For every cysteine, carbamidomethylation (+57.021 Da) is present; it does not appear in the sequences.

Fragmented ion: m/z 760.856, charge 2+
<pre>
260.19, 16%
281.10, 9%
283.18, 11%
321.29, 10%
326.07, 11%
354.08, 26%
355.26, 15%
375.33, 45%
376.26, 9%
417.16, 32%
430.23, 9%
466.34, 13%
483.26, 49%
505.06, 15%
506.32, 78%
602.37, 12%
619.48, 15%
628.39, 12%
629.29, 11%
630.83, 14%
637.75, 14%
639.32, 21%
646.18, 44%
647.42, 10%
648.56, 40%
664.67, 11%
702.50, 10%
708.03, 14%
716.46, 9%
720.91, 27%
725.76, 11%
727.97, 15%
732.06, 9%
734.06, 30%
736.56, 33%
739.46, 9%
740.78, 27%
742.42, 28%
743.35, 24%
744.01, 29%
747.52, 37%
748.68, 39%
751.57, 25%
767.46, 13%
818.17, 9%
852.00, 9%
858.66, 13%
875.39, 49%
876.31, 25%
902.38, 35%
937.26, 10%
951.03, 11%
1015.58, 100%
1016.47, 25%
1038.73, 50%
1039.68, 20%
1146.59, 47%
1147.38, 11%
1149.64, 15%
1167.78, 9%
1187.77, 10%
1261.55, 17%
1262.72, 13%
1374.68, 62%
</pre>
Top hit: (-17.03)-QNQEYQQLMDIK (confident, 99%)
Monoisotopic mass: 1519.6977 Da; Matched intensity: 57%; Bond coverage: 10 of 11; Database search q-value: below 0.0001
Peak annotations: y2 (260.19) | b3 (354.08) | y3 (375.33) | y3 isotope (376.26) | b4 (483.26) | y4 (506.32) | y5-NH3 (602.37) | y5 (619.48) | b5-H2O (628.39) | b5 (646.18) | y10²⁺ (648.56) | y6 (747.52) | y7 (875.39) | y7 isotope (876.31) | b7 (902.38) | b8 (1015.58) | b8 isotope (1016.47) | y8 (1038.73) | y8 isotope (1039.68) | b9 (1146.59) | y9-H2O (1149.64) | y9 (1167.78) | b10 (1261.55) | b10 isotope (1262.72) | b11 (1374.68)

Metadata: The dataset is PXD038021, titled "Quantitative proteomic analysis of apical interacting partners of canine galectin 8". Species sampled: Canis lupus familiaris. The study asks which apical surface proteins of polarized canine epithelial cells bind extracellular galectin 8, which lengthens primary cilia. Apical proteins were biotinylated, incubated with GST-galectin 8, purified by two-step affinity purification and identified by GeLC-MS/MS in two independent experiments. Apical surface biotinylation, GST-galectin 8 incubation, two-step affinity purification, SDS-PAGE with silver stain, band excision, in-gel tryptic digestion, LC-MS/MS on LTQ-Orbitrap Elite. Recorded for this sample: treatment: GST-galectin 8 pull-down; extract: apical biotinylation and two-step affinity purification. Proteolytic enzyme: trypsin. Spectra were recorded on LTQ Orbitrap Elite using CID fragmentation. Fragments were measured at unit resolution, so match them within 0.5 m/z.